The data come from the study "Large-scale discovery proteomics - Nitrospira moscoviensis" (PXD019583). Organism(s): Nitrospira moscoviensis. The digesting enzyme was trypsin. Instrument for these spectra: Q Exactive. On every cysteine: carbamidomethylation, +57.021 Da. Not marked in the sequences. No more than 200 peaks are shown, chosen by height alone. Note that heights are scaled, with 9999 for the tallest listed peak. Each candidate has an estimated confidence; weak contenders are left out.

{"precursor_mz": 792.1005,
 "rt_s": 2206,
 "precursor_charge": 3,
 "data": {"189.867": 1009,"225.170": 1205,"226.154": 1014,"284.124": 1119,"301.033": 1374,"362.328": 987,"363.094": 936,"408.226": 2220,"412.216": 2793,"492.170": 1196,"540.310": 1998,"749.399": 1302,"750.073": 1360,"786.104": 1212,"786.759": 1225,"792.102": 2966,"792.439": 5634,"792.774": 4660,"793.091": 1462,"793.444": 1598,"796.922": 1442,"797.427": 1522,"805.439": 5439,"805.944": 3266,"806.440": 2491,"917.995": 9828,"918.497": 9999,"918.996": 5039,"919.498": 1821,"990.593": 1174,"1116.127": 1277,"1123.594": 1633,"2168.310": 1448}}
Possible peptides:
- KPDAKPQPPFKPIDALNRGER (90%)
Mods: none | Precursor mass error: -5.1 ppm | Intensity explained: 81% | Bonds covered: 6 of 20 | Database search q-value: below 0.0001 | Precursor neutral mass: 2373.280 Da | Order taken from the database: D3-A4, P6-Q7, P8-D14, A15-R21
Peaks accounted for: b2 226.154 | PDA internal 284.124 | y7²⁺ 408.226 | b4 412.216 | b5 540.310 | y20³⁺ 749.399 | parent-H2O³⁺ 786.104 | parent³⁺ 792.102 | parent³⁺ isotope 792.439 | parent³⁺ 2nd isotope 792.774 | y14-NH3²⁺ 796.922 | y14-NH3²⁺ isotope 797.427 | y14²⁺ 805.439 | y14²⁺ isotope 805.944 | y14²⁺ 2nd isotope 806.440 | y16²⁺ 917.995 | y16²⁺ isotope 918.497 | y16²⁺ 2nd isotope 918.996 | y16²⁺ 3rd isotope 919.498 | y20²⁺ 1123.594